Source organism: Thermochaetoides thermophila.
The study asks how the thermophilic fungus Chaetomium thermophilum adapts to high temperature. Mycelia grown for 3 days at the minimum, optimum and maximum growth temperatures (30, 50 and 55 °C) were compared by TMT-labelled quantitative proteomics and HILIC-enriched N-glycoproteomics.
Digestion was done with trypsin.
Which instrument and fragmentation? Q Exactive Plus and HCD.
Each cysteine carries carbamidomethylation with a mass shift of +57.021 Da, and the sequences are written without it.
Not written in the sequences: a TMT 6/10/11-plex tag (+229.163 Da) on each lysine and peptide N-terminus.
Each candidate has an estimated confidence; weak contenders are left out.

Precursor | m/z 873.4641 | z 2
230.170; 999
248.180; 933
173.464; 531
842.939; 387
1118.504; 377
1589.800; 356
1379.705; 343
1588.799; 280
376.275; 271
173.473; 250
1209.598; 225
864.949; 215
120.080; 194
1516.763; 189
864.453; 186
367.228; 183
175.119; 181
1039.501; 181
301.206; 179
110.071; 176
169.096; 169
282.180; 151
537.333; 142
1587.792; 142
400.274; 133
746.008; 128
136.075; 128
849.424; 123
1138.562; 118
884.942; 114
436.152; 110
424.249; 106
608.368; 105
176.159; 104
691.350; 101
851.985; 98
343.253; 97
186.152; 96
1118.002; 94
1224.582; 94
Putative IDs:
- HGIAVFNSPFANSR - 99%
PTMs: only the fixed ones; Chemical formula: C76[13C]4H121N22[15N]O21; Mass error: -4.3 ppm; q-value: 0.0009; Protein's organism: Chaetomium thermophilum; Order not shown by the fragments: F6-S8, P9-S13
Peak identities:
230.170  cleaved tag
1379.705  y13
1209.598  y11
864.949  precursor-NH3 2+
120.080  F immonium
864.453  precursor-H2O 2+
367.228  b1
175.119  y1
1039.501  y9
110.071  H immonium
537.333  b3
1138.562  y10
424.249  b2
608.368  b4
691.350  y6